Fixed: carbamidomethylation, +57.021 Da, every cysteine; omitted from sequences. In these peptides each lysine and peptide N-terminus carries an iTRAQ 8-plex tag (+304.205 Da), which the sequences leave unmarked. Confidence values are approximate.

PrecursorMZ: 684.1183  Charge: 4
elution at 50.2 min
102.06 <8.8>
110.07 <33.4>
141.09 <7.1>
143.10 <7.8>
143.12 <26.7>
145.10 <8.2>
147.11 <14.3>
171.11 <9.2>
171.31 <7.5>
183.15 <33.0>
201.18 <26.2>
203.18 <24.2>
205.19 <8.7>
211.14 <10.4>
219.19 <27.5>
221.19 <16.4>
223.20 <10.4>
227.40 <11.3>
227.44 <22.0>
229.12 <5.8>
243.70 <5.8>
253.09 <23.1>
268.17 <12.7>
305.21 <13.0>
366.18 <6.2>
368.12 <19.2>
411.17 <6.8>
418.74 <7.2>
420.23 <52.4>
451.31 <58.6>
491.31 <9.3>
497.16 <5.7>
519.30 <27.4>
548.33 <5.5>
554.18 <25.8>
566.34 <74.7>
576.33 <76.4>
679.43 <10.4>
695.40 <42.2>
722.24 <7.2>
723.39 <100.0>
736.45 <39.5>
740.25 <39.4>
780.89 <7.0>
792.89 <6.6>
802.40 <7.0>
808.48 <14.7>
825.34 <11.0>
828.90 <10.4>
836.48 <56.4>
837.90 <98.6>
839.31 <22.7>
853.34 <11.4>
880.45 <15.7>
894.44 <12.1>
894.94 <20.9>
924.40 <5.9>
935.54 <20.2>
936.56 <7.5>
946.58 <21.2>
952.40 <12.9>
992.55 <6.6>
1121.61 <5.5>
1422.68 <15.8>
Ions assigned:
y1 451.31
y2 566.34
y3 679.43
y4 736.45
y6 946.58
b1 420.23
b2 519.30
b3 576.33
b4 723.39
b5 836.48
b6 935.54
b7 992.55
b8 1121.61
b11 1422.68
b13++ 837.90
b14++ 894.44
b13-H2O++ 828.90
a2 491.31
a3 548.33
a4 695.40
a5 808.48
IG-CO internal 143.12
IG internal 171.11
IP-CO internal 183.15
IP internal 211.14
DI internal 229.12
DH internal 253.09
DHD internal 368.12
EDHD internal 497.16
imm(E) 102.06
imm(H) 110.07
cleaved tag 305.21
b14++ iso1 894.94
Possible peptides:
1) DVGFIVGEGEDHDIPIGIDK | 0.99
Modified residues: only the fixed ones
Molecular formula: C108[13C]14H193N29[15N]2O39
Calculated monoisotopic mass: 2732.4482 Da
Mass error: -1.5 ppm
Intensity explained: 70%
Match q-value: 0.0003
Protein: peptidylprolyl isomerase (FKBP5, A0A8C2PHW5)
Residues: 192-211
Species: Capra hircus
Residues the ladder does not order: G9-D11, H12-D13, P15-I16

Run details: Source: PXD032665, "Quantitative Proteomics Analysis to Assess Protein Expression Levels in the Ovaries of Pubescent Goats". The specimen is from Capra hircus. The sample: strain: Anhui white goat; material: ovary; itraq mix: prepubertal and pubertal ovaries. Protease: trypsin. The mass spectrometer was Q Exactive HF.